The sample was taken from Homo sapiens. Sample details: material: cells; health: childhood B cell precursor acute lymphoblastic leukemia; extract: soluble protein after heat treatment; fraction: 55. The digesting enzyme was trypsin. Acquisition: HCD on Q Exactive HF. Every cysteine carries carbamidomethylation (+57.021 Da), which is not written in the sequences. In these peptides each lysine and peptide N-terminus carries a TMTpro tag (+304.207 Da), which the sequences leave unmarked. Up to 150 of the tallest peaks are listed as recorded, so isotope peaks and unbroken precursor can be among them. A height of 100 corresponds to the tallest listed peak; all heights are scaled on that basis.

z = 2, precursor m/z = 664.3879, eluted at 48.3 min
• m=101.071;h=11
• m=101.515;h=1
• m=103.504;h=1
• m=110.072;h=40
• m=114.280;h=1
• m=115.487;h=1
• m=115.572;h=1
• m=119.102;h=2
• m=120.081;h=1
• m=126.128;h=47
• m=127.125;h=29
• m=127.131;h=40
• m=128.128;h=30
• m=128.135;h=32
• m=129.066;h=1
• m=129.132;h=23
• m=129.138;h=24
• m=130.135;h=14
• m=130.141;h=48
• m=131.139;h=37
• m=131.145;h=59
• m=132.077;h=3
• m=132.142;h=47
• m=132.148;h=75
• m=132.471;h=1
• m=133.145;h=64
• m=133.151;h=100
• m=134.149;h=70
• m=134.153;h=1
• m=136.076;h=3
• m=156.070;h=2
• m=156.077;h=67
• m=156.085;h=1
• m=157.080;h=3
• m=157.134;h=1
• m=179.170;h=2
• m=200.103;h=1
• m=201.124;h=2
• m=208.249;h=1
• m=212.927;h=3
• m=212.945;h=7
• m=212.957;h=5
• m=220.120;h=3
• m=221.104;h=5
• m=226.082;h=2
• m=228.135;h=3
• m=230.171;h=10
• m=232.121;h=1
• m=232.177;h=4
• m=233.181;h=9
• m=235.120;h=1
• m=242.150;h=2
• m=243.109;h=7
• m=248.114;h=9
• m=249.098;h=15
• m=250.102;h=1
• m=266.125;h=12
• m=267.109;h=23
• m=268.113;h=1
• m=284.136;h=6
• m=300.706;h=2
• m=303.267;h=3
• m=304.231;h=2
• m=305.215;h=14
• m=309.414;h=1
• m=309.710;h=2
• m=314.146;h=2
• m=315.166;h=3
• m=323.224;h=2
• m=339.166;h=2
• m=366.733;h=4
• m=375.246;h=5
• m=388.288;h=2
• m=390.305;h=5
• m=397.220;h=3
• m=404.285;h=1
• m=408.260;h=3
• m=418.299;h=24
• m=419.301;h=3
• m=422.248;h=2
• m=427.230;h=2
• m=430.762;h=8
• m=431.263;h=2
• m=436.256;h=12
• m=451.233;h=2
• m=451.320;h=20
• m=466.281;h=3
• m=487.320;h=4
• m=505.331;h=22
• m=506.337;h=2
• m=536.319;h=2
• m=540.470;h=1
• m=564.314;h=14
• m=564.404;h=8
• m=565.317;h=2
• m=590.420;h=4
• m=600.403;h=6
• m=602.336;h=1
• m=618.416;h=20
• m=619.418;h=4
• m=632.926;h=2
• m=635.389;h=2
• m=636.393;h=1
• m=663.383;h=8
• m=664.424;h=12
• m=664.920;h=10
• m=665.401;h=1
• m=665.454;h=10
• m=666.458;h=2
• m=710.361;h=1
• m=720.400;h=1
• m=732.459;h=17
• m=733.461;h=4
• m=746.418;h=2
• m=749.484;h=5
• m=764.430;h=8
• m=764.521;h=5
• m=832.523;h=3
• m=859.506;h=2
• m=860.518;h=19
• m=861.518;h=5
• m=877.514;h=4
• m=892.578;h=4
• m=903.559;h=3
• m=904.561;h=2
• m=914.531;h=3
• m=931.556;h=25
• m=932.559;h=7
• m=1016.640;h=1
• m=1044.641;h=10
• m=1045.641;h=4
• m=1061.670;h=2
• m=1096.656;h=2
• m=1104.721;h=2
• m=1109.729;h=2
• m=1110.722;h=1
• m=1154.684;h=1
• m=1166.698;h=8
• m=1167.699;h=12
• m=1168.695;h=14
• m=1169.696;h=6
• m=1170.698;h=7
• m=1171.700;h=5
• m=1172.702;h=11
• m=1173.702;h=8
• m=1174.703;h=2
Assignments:
  101.071 imm. Q
  110.072 imm. H
  126.128 reporter
  127.125 reporter
  127.131 reporter
  128.128 reporter
  128.135 reporter
  129.132 reporter
  129.138 reporter
  130.135 reporter
  130.141 reporter
  131.139 reporter
  131.145 reporter
  132.142 reporter
  132.148 reporter
  133.145 reporter
  133.151 reporter
  134.149 reporter
  134.153 reporter
  156.077 y1
  157.080 y1 M+1
  200.103 QA internal
  201.124 SI internal
  228.135 IN internal
  242.150 LQ internal
  243.109 NQ internal
  266.125 y2-H2O
  267.109 y2-NH3
  268.113 y2-NH3 M+1
  284.136 y2
  305.215 intact tag
  314.146 NQA internal
  315.166 SIN internal
  390.305 a1
  397.220 y3
  418.299 b1
  419.301 b1 M+1
  427.230 INQA internal
  451.233 y4-NH3
  487.320 b2-H2O
  505.331 b2
  506.337 b2 M+1
  590.420 a3
  600.403 b3-H2O
  618.416 b3
  619.418 b3 M+1
  710.361 y6
  732.459 b4
  733.461 b4 M+1
  832.523 a5
  860.518 b5
  861.518 b5 M+1
  903.559 a6
  904.561 a6 M+1
  914.531 b6-NH3
  931.556 b6
  932.559 b6 M+1
  1016.640 a7
  1044.641 b7
  1045.641 b7 M+1
  1154.684 b8-H2O
  1172.702 b8
  1173.702 b8 M+1
  1174.703 b8 M+2
Best candidate: ISINQALQH (secure)
Modified residues: only the fixed ones; Matched intensity: 77%; Backbone bonds with an ion: 8 of 8; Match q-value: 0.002; Neutral mass: 1326.761 Da; Stretches of unproven order: none